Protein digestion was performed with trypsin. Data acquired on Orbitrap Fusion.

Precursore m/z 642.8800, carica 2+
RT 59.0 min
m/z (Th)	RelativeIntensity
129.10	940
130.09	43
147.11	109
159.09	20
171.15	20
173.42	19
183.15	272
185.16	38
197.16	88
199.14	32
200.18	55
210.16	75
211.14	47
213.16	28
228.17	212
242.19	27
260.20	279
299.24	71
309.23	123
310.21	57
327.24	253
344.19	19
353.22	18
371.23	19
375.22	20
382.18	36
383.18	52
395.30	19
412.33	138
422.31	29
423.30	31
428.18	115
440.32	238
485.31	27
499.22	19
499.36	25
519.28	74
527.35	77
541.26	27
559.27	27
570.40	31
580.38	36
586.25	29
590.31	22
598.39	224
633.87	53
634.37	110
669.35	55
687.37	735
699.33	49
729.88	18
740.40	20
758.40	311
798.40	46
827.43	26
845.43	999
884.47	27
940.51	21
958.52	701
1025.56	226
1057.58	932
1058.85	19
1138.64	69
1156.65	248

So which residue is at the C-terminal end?
Lysine [K].

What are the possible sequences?
KVVISAPAGSDLK (almost certain)

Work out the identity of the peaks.
mz,ion
129.10,y1-H2O
130.09,y1-NH3
147.11,y1
171.15,int VV-CO
185.16,int VI-CO
199.14,int VV
200.18,a2
210.16,b2-H2O
211.14,b2-NH3
213.16,int VI
228.17,b2
242.19,y2-H2O
260.20,y2
299.24,a3
309.23,b3-H2O
310.21,b3-NH3
327.24,b3
344.19,y7++
371.23,int VISA
375.22,y3
412.33,a4
422.31,b4-H2O
423.30,b4-NH3
428.18,int PAGSD
440.32,b4
499.36,a5
519.28,y5
527.35,b5
541.26,int PAGSDL
570.40,a6
580.38,b6-H2O
590.31,y6
598.39,b6
633.87,precursor-H2O++
634.37,precursor-NH3++
669.35,y7-H2O
687.37,y7
740.40,y8-H2O
758.40,y8
827.43,y9-H2O
845.43,y9
940.51,y10-H2O
958.52,y10
1025.56,b11
1057.58,y11
1138.64,b12
1156.65,y12